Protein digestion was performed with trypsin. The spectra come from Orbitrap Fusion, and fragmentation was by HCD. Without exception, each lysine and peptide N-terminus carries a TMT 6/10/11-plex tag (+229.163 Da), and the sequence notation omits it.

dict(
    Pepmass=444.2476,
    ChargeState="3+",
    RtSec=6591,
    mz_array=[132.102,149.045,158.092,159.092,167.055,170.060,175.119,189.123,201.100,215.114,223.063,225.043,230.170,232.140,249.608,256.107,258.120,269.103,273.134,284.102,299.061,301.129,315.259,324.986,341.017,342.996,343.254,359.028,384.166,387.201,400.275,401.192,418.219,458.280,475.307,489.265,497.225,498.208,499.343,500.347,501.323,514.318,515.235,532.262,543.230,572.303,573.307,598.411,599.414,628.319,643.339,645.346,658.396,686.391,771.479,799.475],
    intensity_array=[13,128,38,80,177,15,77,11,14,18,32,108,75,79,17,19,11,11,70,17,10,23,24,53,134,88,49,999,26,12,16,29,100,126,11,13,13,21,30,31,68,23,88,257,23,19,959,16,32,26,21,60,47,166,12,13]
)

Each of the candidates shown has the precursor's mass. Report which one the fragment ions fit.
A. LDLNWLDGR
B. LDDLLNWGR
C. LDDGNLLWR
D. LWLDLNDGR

Answer: B, LDDLLNWGR. Tally of matched b and y ions: 4 for A, 10 for B, 4 for C and 3 for D.

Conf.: high
Labelled peaks: {"158.092": "y1-NH3", "159.092": "imm. W", "175.119": "y1", "201.100": "y3-NH3^2", "215.114": "y2-NH3", "230.170": "whole tag", "232.140": "y2", "258.120": "y4-NH3^2", "273.134": "int(NW-CO)", "301.129": "int(NW)", "315.259": "a1", "343.254": "b1", "401.192": "y3-NH3", "418.219": "y3", "458.280": "b2", "515.235": "y4-NH3", "532.262": "y4", "573.307": "b3", "628.319": "y5-NH3", "645.346": "y5", "658.396": "a4", "686.391": "b4", "771.479": "a5", "799.475": "b5"}